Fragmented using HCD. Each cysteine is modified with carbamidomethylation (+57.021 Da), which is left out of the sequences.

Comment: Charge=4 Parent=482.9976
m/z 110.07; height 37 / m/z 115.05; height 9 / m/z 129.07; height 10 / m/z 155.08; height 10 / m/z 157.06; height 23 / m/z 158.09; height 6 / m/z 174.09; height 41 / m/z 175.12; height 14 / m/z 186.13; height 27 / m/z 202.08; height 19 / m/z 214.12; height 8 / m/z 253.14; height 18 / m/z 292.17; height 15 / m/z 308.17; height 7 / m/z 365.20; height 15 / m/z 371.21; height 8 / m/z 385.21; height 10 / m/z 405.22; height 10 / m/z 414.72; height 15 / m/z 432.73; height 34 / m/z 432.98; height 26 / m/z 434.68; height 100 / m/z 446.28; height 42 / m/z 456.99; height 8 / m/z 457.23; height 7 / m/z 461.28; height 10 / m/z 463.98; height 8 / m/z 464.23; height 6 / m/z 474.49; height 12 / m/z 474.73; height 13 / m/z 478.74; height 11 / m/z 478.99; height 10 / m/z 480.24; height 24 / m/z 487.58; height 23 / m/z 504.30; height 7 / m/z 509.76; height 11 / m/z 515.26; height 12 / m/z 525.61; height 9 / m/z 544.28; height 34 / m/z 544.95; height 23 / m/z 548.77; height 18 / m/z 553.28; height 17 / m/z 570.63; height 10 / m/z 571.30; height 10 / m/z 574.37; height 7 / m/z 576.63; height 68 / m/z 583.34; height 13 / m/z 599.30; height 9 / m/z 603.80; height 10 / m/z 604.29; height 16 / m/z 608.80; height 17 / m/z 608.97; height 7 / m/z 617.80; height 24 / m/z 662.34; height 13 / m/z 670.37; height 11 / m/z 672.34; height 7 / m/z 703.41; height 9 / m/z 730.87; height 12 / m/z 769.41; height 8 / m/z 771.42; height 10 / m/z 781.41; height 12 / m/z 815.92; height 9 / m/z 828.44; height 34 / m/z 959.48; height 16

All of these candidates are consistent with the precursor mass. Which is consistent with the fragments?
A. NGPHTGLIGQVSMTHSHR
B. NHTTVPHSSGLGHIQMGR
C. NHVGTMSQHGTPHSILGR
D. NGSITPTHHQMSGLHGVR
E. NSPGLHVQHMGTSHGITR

Option: E; peptide: NSPGLHVQHMGTSHGITR.

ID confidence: 99%
Peak labels:
  576.63 y16+++
  446.28 y4
  174.09 a2
  110.07 imm(H)
  544.28 y15+++
  828.44 y8
  432.73 y16++++
  186.13 y3-H2O++
  432.98 y16++++ isotope
  480.24 y9++
  487.58 y13+++
  202.08 b2
  548.77 y10++
  604.29 y11-NH3++
  959.48 y9
  365.20 internal HVQ
  292.17 y5++
  414.72 y8++
  175.12 y1
  583.34 y5
  662.34 y12++
  730.87 y13++
  478.74 precursor-NH3++++
  670.37 y6
  478.99 precursor-NH3++++ isotope
  155.08 internal PG
  771.42 y7
  603.80 y11-H2O++
  815.92 y15++
  308.17 internal GLH
  504.30 internal PGLHV
  158.09 y1-NH3